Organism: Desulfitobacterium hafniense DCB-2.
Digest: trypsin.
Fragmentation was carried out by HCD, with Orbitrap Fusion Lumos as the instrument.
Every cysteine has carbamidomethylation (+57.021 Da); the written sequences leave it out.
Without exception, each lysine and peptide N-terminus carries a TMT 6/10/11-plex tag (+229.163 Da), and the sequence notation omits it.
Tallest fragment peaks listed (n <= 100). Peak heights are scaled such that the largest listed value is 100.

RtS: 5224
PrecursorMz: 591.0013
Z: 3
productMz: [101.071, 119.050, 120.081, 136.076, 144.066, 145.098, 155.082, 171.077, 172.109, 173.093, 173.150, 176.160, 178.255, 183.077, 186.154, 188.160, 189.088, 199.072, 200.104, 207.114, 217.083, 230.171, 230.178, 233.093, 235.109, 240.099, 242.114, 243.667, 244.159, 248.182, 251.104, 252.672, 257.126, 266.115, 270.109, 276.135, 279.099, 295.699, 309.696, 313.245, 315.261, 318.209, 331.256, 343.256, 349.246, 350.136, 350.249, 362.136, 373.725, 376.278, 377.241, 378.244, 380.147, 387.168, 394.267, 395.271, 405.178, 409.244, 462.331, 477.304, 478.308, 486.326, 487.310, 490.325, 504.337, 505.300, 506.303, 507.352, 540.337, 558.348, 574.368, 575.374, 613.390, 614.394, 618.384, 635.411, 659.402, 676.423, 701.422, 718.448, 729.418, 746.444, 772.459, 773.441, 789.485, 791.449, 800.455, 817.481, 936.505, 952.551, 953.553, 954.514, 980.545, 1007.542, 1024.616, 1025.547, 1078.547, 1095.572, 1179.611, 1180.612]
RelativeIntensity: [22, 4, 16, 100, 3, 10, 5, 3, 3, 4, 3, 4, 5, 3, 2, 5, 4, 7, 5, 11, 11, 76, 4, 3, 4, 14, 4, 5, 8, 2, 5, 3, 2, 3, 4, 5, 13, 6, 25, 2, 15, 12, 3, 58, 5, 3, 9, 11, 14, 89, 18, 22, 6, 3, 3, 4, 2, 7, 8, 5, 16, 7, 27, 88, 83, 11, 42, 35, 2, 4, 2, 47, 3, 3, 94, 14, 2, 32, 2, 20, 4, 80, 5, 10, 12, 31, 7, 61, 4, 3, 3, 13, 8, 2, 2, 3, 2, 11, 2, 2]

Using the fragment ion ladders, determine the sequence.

Precursor (3+) at m/z 591.0013: neutral mass 1769.982 Da.

From the C-terminus, the y series, with water plus one proton (19.018) as its origin:
y1 376.278: +357.260 = K(+229.16)
y2 504.337: +128.059 = Q
y3 575.374: +71.037 = A
y4 676.423: +101.049 = T
y5 791.449: +115.026 = D
y6 954.514: +163.065 = Y
y7 1025.547: +71.033 = A
Interval from the last y ion to the full peptide (MH+): 745.44 = a gap, not read here

b fragments, read from the N-terminus, starting with one proton (1.007):
b1 343.256: +342.249 = L/I with the terminal +229.16
b2 490.325: +147.069 = F
b3 618.384: +128.059 = Q
b4 746.444: +128.060 = Q
b5 817.481: +71.037 = A
b6 980.545: +163.064 = Y
b7 1095.572: +115.027 = D

The match is LFQQAYDTAQK (calculated mass 1769.972 Da). The ladders do not distinguish L from I.

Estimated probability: 99%
Peak assignments:
* 376.278 = y1
* 504.337 = y2
* 252.672 = y2^2
* 575.374 = y3
* 676.423 = y4
* 791.449 = y5
* 954.514 = y6
* 1025.547 = y7
* 343.256 = b1
* 490.325 = b2
* 618.384 = b3
* 746.444 = b4
* 817.481 = b5
* 980.545 = b6
* 1095.572 = b7
* 486.326 = y2-H2O
* 487.310 = y2-NH3
* 244.159 = y2-NH3^2
* 558.348 = y3-NH3
* 659.402 = y4-NH3
* 773.441 = y5-H2O
* 936.505 = y6-H2O
* 1007.542 = y7-H2O
* 729.418 = b4-NH3
* 800.455 = b5-NH3
* 1078.547 = b7-NH3
* 315.261 = a1
* 462.331 = a2
* 718.448 = a4
* 789.485 = a5
* 952.551 = a6
* 145.098 = internal TA-CO
* 155.082 = internal TA-H2O
* 172.109 = internal QA-CO
* 173.093 = internal TA
* 189.088 = internal DT-CO
* 199.072 = internal DT-H2O
* 200.104 = internal QA
* 207.114 = internal AY-CO
* 217.083 = internal DT
* 235.109 = internal AY
* 251.104 = internal YD-CO
* 257.126 = internal QQ
* 276.135 = internal FQ
* 279.099 = internal YD
* 350.136 = internal AYD
* 362.136 = internal YDT-H2O
* 380.147 = internal YDT
* 101.071 = immonium Q
* 120.081 = immonium F
* 136.076 = immonium Y
* 230.171 = cleaved tag
* 953.553 = a6 M+1